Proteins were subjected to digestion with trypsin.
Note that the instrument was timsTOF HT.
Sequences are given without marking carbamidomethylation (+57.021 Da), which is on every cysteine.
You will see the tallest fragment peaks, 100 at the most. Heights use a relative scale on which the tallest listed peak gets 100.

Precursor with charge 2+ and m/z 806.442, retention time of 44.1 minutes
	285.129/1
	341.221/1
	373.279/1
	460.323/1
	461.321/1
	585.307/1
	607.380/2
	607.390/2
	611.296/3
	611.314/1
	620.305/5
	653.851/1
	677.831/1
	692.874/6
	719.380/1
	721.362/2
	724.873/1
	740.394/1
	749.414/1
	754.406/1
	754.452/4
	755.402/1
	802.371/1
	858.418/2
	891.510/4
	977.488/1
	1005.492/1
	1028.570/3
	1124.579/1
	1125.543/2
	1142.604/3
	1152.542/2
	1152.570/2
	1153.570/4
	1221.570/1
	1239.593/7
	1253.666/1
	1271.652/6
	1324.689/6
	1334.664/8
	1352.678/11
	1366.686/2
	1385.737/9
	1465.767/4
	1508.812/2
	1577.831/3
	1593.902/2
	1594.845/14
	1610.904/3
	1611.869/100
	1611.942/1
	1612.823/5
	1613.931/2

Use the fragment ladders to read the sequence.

A precursor at m/z 806.442 with charge 2+ means a neutral mass of 1610.869 Da.

y ladder, read from the C-terminal end, beginning with water plus a proton (19.018):
y ion 373.279: +354.261 = an unassigned stretch
y ion 607.380: +234.101 = a gap that could be A + Y, or F + S, or H + P
y ion 754.452: +147.072 = F
y ion 891.510: +137.058 = H
y ion 1028.570: +137.060 = H
y ion 1142.604: +114.034 = N
y ion 1271.652: +129.048 = E
Going from the last y ion to the whole peptide (MH+): 340.22 = an unassigned stretch

From a start of one proton (1.007), the b ions read from the N-terminal end:
b ion 341.221: +340.214 = an unassigned stretch
b ion 721.362: +380.141 = an unassigned stretch
b ion 858.418: +137.056 = H
b ion 1005.492: +147.074 = F
b ion 1152.570: +147.078 = F
b ion 1239.593: +87.023 = S
b ion 1352.678: +113.085 = L/I
b ion 1465.767: +113.089 = L/I
Gap between the last b ion and the whole peptide (MH+, less water): 128.10 = K

Together the steps give [340.214 Da]ENHHFFSLLK, with each open stretch written as its mass. Any L could be I.

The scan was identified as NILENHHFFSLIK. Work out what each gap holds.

NIL accounts for the 340.214 gap (calc. 340.211).
Peptide mass: 1610.857 Da (calculated).

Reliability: secure
Fragment annotation: 373.279 -> y3; 607.380 -> y5; 754.452 -> y6; 891.510 -> y7; 1028.570 -> y8; 1142.604 -> y9; 1271.652 -> y10; 692.874 -> y11^2; 749.414 -> y12^2; 341.221 -> b3; 721.362 -> b6; 858.418 -> b7; 1005.492 -> b8; 1152.570 -> b9; 1239.593 -> b10; 620.305 -> b10^2; 1352.678 -> b11; 1465.767 -> b12; 1253.666 -> y10-18; 1221.570 -> b10-18; 611.296 -> b10-18^2; 1334.664 -> b11-18; 724.873 -> b12-17^2; 1324.689 -> a11; 1611.869 -> precursor